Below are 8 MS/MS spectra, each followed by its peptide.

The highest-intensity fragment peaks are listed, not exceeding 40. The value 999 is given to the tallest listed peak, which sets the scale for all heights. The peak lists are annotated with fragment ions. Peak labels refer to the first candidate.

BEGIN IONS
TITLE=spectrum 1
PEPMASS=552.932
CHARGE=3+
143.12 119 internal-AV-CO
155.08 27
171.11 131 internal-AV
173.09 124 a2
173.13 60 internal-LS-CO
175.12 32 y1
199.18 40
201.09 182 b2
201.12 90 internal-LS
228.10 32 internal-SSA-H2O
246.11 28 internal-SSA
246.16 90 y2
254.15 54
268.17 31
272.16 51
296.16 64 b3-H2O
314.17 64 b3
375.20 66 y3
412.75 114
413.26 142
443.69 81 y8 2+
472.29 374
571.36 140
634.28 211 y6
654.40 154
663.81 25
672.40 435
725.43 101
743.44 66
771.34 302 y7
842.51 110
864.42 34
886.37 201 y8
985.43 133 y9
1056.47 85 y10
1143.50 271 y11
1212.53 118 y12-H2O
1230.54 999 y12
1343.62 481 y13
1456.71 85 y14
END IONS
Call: EALLSSAVDHGSDEAR
Probability: 99%
Matched intensity: 68%

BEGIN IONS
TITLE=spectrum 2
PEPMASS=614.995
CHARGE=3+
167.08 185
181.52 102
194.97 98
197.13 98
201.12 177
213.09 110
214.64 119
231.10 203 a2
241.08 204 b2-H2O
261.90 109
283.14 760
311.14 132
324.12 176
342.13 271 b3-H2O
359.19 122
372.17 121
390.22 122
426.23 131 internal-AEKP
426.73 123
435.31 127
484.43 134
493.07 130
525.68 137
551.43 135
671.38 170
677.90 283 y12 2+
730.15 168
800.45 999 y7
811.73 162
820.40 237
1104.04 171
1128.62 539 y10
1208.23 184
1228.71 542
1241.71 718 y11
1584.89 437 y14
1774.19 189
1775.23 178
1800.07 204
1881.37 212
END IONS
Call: EETEIIAEKPVTQLDK
Probability: 90%
Matched intensity: 40%

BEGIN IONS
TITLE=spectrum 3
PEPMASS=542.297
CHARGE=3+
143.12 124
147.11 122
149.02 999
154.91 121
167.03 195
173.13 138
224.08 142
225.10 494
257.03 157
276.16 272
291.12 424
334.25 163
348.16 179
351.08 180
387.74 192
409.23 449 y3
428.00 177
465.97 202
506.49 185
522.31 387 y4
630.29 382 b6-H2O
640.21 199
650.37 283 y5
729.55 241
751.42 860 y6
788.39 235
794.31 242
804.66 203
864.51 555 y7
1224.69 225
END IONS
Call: QTFEAAILTQLHPR
Probability: 90%
Matched intensity: 33%

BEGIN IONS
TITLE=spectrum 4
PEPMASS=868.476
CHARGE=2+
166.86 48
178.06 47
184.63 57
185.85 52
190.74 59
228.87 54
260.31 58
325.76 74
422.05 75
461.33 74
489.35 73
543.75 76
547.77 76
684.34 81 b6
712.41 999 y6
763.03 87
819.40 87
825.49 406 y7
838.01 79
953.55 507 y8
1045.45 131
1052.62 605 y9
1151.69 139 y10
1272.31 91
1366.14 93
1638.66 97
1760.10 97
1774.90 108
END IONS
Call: AEQQQVVQIPQQALR
Probability: 90%
Matched intensity: 62%

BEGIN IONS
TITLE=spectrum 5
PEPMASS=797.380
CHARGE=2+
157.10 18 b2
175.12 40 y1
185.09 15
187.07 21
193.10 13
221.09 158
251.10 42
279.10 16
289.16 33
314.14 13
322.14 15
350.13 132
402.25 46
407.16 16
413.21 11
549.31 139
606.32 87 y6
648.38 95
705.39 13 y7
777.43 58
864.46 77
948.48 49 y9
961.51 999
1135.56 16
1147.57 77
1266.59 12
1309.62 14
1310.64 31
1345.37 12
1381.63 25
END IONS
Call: VGESSWDQVGSSISR
Probability: 90%
Matched intensity: 9%

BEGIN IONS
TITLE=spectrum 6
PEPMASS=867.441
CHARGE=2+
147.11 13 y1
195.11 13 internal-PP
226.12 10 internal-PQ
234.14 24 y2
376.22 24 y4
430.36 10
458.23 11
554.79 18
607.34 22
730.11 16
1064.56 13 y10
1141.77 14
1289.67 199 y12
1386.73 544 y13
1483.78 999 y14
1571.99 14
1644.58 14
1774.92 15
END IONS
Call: YSPPPQSPELYVAASK
Probability: 90%
Matched intensity: 93%

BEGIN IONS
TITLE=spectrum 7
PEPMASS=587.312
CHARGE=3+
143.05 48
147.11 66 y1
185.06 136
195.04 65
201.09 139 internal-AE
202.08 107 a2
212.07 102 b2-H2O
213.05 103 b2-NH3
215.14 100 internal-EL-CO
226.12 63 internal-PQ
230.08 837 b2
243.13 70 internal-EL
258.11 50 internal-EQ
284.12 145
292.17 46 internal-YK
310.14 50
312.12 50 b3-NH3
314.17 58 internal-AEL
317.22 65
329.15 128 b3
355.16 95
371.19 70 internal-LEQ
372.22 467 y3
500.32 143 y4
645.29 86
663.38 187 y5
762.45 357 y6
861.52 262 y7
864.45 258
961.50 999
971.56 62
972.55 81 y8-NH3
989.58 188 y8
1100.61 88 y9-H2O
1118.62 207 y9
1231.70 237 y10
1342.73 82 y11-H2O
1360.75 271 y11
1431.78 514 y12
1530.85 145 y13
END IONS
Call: DNVAELEQVVYKPQK
Probability: 99%
Matched intensity: 72%

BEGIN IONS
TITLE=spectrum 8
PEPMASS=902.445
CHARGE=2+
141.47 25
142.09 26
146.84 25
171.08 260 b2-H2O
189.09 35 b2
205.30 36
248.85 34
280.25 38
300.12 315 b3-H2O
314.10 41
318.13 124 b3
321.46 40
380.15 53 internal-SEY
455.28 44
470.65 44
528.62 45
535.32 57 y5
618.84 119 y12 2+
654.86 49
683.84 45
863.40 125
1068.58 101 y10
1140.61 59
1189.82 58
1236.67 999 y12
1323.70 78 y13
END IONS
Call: TSEYSPASLDAFGAFLK
Probability: 90%
Matched intensity: 74%

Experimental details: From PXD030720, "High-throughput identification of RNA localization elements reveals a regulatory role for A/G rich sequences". Derived from Mus musculus. The protease used was trypsin. The peptides were measured on Q Exactive HF. Charge deconvolution was applied to those fragments whose charge was readable.